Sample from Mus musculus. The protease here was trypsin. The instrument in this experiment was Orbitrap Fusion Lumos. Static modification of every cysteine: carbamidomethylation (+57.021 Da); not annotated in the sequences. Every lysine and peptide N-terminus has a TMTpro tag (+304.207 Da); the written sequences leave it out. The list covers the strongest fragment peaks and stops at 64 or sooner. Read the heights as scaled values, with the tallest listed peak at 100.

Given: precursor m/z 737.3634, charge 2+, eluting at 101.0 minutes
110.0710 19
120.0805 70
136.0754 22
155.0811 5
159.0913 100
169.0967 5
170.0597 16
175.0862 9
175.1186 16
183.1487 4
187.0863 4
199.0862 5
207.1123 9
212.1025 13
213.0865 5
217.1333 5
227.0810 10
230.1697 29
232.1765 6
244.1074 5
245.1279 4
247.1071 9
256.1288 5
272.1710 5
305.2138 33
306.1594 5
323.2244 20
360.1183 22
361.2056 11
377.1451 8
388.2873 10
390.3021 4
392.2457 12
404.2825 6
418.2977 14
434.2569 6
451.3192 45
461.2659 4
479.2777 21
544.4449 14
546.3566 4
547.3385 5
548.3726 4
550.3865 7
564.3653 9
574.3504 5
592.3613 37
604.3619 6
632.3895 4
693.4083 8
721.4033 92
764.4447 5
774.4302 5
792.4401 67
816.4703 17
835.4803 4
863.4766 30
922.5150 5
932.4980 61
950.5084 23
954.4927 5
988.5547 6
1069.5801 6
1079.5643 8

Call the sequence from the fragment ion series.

The uncharged mass of the precursor at m/z 737.3634 (2+) is 1472.712 Da.

b ions read from the N-terminal end; the starting point is a proton (1.007):
b1 392.2457: +391.2384 = S with the terminal +304.21
b2 479.2777: +87.0320 = S
b3 592.3613: +113.0836 = L/I
b4 721.4033: +129.0420 = E
b5 792.4401: +71.0368 = A
b6 863.4766: +71.0365 = A
b7 950.5084: +87.0318 = S
From the final b ion to the whole peptide (MH+ minus water): 505.20 = residues not identified by this step

Combined: SSLEAAS{505.20}. These steps give only the mass of each gap. I and L are not distinguished.

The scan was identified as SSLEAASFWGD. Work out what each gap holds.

505.20 Da is FWGD, whose residues add up to 505.196.
Total: 1472.711 Da calculated, 1472.712 Da from the precursor.

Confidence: 99%
Fragment matches: 120.0805 [imm(F)], 159.0913 [imm(W)], 244.1074 [internal-WG], 305.2138 [intact tag], 377.1451 [y3], 392.2457 [b1], 461.2659 [b2-H2O], 479.2777 [b2], 564.3653 [a3], 574.3504 [b3-H2O], 592.3613 [b3], 693.4083 [a4], 721.4033 [b4], 764.4447 [a5], 774.4302 [b5-H2O], 792.4401 [b5], 835.4803 [a6], 863.4766 [b6], 922.5150 [a7], 932.4980 [b7-H2O], 950.5084 [b7], 1079.5643 [b8-H2O]